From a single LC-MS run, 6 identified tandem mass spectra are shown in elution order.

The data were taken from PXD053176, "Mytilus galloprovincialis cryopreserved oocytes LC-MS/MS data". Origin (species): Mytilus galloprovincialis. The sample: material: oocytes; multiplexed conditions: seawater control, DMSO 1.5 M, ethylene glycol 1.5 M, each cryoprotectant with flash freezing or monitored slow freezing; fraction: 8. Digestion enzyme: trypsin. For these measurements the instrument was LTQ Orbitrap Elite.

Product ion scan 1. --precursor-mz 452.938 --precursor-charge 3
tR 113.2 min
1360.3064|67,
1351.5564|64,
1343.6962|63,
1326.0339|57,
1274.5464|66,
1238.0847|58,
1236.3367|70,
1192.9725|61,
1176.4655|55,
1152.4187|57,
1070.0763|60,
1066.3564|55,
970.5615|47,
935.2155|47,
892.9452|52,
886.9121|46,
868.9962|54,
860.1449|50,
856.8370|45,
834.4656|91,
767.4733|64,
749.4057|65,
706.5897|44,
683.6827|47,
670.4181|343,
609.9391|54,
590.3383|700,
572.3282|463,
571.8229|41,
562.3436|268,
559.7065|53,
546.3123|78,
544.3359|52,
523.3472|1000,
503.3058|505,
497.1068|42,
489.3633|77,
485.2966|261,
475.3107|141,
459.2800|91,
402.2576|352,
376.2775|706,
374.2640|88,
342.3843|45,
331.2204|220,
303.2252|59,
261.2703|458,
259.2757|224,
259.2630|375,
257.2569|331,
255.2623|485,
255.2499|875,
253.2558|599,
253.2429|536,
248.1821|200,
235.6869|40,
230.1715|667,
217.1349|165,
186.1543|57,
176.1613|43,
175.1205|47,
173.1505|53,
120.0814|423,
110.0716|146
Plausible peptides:
* (+229.16)-TATSPFFK(+229.16) | 0.99
Formula: C59[13C]8H103N11[15N]2O16
Peak identities: y1 (376.2775), y2 (523.3472), y3 (670.4181), y4 (767.4733), b1 (331.2204), b2 (402.2576), b3 (503.3058), b4 (590.3383), b6 (834.4656), b3-H2O (485.2966), b4-H2O (572.3282), a1 (303.2252), a2 (374.2640), a3 (475.3107), a4 (562.3436), imm(F) (120.0814), tag ion (230.1715)

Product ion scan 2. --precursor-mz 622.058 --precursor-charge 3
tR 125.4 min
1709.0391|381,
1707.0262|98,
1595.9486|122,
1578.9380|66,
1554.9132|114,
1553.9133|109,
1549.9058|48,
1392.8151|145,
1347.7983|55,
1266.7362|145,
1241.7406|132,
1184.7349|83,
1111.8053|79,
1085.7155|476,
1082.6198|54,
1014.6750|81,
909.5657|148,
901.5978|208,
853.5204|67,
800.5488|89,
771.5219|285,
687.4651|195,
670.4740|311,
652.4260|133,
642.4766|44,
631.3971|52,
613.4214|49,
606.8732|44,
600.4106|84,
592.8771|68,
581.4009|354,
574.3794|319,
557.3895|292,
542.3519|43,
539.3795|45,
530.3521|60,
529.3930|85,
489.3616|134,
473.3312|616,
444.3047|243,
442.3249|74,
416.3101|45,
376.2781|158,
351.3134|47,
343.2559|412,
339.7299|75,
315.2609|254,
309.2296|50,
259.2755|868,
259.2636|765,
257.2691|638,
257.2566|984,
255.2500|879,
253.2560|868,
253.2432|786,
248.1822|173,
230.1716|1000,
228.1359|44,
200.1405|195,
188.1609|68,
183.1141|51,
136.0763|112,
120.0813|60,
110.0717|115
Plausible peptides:
* (+229.16)-LVRPPYGSIYK(+229.16)I | 0.90
Formula: C84[13C]8H148N18[15N]2O20
Peak identities: y2 (489.3616), y3 (652.4260), y6 (909.5657), y9 (1266.7362), b1 (343.2559), b2 (442.3249), b9 2+ (606.8732), b3-NH3 (581.4009), b4-NH3 2+ (339.7299), b8-NH3 (1082.6198), a1 (315.2609), imm(Y) (136.0763), tag ion (230.1716)

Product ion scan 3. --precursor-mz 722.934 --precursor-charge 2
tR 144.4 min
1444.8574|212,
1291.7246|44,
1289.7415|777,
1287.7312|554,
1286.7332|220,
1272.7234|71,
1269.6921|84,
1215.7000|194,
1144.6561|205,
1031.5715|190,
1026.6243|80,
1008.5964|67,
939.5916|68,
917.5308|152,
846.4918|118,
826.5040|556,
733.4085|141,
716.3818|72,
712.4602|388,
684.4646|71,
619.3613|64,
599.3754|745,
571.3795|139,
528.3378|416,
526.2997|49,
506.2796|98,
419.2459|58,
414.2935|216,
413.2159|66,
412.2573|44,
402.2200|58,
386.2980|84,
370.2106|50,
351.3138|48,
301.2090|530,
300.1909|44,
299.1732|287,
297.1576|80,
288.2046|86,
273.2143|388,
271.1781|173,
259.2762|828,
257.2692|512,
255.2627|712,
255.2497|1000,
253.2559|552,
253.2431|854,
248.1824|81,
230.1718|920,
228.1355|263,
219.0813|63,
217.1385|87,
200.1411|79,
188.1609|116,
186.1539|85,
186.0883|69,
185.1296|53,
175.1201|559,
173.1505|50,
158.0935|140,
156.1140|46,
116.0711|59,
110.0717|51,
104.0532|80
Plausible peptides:
* (+229.16)-ALNALNLSMIR | 0.99
Formula: C60[13C]4H114N17[15N]O17S
Peak identities: y1 (175.1201), y2 (288.2046), y3 (419.2459), y4 (506.2796), y5 (619.3613), y6 (733.4085), y7 (846.4918), y8 (917.5308), y9 (1031.5715), y10 (1144.6561), b1 (301.2090), b2 (414.2935), b3 (528.3378), b4 (599.3754), b5 (712.4602), b6 (826.5040), b7 (939.5916), b8 (1026.6243), y1-NH3 (158.0935), y2-NH3 (271.1781), y3-NH3 (402.2200), y6-NH3 (716.3818), a1 (273.2143), a2 (386.2980), a4 (571.3795), a5 (684.4646), precursor (1444.8574), internal-LNA (299.1732), internal-LNAL (412.2573), internal-NALN (413.2159), imm(M) (104.0532), tag ion (230.1718)

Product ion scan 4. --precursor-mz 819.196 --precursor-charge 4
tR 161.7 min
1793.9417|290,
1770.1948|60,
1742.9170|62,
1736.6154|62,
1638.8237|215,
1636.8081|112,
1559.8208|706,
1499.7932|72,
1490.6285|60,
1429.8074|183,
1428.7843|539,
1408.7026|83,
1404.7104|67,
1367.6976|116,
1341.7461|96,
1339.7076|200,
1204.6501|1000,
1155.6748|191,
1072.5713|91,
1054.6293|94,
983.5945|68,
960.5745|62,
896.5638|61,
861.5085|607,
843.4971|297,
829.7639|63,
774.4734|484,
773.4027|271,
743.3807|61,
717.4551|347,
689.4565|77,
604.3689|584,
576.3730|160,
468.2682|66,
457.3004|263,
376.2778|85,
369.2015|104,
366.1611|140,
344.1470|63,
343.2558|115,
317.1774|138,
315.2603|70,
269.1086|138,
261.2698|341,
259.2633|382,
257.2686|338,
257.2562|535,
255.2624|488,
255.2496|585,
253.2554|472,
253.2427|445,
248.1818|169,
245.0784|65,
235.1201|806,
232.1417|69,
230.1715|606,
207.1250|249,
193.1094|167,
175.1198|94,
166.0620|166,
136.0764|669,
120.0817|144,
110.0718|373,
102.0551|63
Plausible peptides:
* (+229.16)-LNFLGSVEDYIPHMSWTASAK(+229.16)VHGR | 0.99
Formula: C143[13C]8H231N37[15N]2O40S
Peak identities: y1 (175.1198), y2 (232.1417), y3 (369.2015), y4 (468.2682), y6 (896.5638), y7 (983.5945), y8 (1054.6293), y9 (1155.6748), y10 (1341.7461), y11 (1428.7843), y12 (1559.8208), y14 (1793.9417), b1 (343.2558), b2 (457.3004), b3 (604.3689), b4 (717.4551), b5 (774.4734), b6 (861.5085), b7 (960.5745), b9 (1204.6501), b10 (1367.6976), b6-H2O (843.4971), b8-NH3 (1072.5713), a1 (315.2603), a3 (576.3730), a4 (689.4565), a10 (1339.7076), internal-PH-CO (207.1250), internal-PH (235.1201), internal-ED (245.0784), internal-HM (269.1086), internal-VED (344.1470), internal-PHM (366.1611), imm(E) (102.0551), imm(H) (110.0718), imm(F) (120.0817), imm(Y) (136.0764), tag ion (230.1715)

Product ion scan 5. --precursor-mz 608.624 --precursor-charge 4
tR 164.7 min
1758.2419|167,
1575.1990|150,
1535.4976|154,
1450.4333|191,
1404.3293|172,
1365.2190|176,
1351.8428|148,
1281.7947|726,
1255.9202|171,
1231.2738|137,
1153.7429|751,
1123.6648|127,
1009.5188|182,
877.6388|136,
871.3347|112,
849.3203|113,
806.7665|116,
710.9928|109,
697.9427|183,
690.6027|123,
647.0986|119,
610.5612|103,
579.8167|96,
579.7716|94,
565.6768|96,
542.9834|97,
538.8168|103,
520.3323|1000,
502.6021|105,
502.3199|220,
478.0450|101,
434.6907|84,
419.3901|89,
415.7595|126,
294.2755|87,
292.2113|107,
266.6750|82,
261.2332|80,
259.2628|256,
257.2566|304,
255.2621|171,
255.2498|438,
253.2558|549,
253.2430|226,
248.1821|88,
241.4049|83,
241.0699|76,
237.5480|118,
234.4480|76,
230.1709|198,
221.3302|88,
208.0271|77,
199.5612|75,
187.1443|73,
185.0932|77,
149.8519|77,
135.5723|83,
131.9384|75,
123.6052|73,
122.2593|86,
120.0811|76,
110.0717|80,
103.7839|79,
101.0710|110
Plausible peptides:
* (+229.16)-NK(+229.16)EPLIQLAMTTLGSK(+229.16) | 0.90
Formula: C100[13C]12H194N23[15N]3O30S
Peak identities: y3 (520.3323), b3 2+ (415.7595), b6 (1153.7429), b7 (1281.7947), b8 2+ (697.9427), y3-H2O (502.3199), imm(Q) (101.0710), tag ion (230.1709)

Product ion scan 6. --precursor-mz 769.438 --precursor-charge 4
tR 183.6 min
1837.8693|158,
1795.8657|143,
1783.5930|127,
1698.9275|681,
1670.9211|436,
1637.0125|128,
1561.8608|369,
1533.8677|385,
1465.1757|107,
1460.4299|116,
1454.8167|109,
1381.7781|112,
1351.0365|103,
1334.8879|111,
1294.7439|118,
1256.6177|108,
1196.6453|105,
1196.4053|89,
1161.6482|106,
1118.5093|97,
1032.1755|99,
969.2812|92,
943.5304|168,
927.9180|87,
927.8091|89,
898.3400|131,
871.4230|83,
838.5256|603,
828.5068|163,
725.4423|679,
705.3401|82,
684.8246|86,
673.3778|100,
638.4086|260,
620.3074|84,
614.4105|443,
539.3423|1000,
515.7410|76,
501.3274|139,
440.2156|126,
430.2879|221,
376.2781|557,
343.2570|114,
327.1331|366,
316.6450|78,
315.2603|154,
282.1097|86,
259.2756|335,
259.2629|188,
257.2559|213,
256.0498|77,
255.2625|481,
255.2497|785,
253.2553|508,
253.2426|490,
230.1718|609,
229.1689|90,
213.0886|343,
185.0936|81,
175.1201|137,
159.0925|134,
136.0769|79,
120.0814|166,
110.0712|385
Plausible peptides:
* (+229.16)-LSALVDDFARPFHPDNLVLSVYK(+229.16) | 0.99
Formula: C138[13C]8H226N32[15N]2O38
Peak identities: y1 (376.2781), y2 (539.3423), y3 (638.4086), y4 (725.4423), y5 (838.5256), b1 (343.2570), b2 (430.2879), b3 (501.3274), b4 (614.4105), b6 (828.5068), b7 (943.5304), b9 (1161.6482), b12 (1561.8608), b13 (1698.9275), a1 (315.2603), a12 (1533.8677), a13 (1670.9211), internal-PD-CO (185.0936), internal-PD (213.0886), internal-PDN (327.1331), internal-PDNL (440.2156), imm(H) (110.0712), imm(F) (120.0814), imm(Y) (136.0769), tag ion (230.1718)